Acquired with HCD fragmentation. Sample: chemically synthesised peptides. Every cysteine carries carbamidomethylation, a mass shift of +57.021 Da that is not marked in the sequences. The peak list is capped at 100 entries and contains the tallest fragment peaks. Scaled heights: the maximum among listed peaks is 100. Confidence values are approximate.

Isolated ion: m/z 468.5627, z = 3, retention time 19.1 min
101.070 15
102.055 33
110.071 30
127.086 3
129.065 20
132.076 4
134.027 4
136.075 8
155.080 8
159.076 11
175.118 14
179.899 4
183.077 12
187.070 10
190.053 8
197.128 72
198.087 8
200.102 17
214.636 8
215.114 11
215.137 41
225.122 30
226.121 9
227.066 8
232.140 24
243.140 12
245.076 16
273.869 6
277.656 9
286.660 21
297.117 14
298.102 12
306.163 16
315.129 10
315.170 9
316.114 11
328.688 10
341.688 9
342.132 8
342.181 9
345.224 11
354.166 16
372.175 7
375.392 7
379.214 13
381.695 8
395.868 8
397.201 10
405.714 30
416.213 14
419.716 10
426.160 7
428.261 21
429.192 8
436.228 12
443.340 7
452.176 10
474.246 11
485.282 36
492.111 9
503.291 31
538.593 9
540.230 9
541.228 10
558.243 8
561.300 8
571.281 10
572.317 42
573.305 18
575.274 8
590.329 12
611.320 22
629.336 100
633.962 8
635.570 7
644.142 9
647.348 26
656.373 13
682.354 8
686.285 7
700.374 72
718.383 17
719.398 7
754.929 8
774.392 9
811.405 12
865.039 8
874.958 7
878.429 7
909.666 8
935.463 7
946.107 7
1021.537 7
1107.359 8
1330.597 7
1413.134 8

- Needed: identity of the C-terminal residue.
  That is arginine (R).

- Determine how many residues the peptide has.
  14 residues long.

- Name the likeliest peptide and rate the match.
  ELEDAQAGSGTIGR, 99%

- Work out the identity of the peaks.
  immonium Q = 101.070; a1 = 102.055; AG internal = 129.065; GT internal = 159.076; y1 = 175.118; DA internal = 187.070; AQ internal = 200.102; y4-H2O 2+ = 214.636; y2-NH3 = 215.114; a2 = 215.137; b2-H2O = 225.122; ED-H2O internal = 227.066; y2 = 232.140; ED internal = 245.076; y6-H2O 2+ = 286.660; EDA-H2O internal = 298.102; DAQ internal = 315.129; y7-H2O 2+ = 315.170; EDA internal = 316.114; y3 = 345.224; b3-H2O = 354.166; b3 = 372.175; y4-H2O = 428.261; y5-H2O = 485.282; y5 = 503.291; b5-H2O = 540.230; b5 = 558.243; y6-H2O = 572.317; y6-NH3 = 573.305; y6 = 590.329; y7-H2O = 629.336; y7 = 647.348; y8-H2O = 700.374; y8 = 718.383

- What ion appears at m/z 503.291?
  At m/z 503.291: y5, corresponding to the last 5 residues (GTIGR), charge 1+.

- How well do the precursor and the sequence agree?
  theoretical_mz=468.5636; error=-1.8 ppm.

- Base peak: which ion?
  The annotation at m/z 629.336 is y7-H2O, which stands for the last 7 residues (GSGTIGR), charge 1+ after loss of water.